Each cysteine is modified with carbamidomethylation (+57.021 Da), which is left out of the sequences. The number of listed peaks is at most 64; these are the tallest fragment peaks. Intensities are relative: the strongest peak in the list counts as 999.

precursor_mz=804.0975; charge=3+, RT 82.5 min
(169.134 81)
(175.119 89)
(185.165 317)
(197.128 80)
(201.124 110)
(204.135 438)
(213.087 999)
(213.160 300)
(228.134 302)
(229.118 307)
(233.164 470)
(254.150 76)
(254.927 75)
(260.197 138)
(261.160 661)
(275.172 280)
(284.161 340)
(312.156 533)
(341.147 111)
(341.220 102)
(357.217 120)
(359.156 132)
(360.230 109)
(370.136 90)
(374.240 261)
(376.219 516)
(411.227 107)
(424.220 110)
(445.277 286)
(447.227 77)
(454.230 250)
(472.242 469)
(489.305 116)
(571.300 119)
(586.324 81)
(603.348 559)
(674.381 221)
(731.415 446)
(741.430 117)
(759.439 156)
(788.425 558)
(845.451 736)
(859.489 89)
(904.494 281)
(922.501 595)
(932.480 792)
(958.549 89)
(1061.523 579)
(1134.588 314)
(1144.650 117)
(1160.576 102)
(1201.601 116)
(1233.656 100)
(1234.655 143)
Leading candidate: DDKLVQITTDHSVVQELITAGK
Probability: 99%
Precursor mass error: -1.8 ppm
Explained intensity: 23%
Bonds covered: 11 of 21
Observed mass: 2409.271 Da
Residues whose order the peaks leave open: D1-K3, Q6-H11, S12-V13, E16-L17, G21-K22
Explained peaks: 376.219 (y4), 472.242 (b4), 731.415 (y7), 204.135 (y2), 275.172 (y3), 454.230 (b4-H2O), 359.156 (b3), 357.217 (y7-H2O(2+)), 571.300 (b5), 1144.650 (y11), 489.305 (y5), 341.147 (b3-H2O), 341.220 (LVQ internal), 859.489 (y8), 958.549 (y9)

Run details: Source species: Microbacterium sp. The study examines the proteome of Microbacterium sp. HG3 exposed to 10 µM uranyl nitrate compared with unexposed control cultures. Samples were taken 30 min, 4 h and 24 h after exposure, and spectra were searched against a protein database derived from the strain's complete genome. Sample conditions: strain: HG3. Proteins were cut into peptides with trypsin. Data were collected on Q Exactive HF.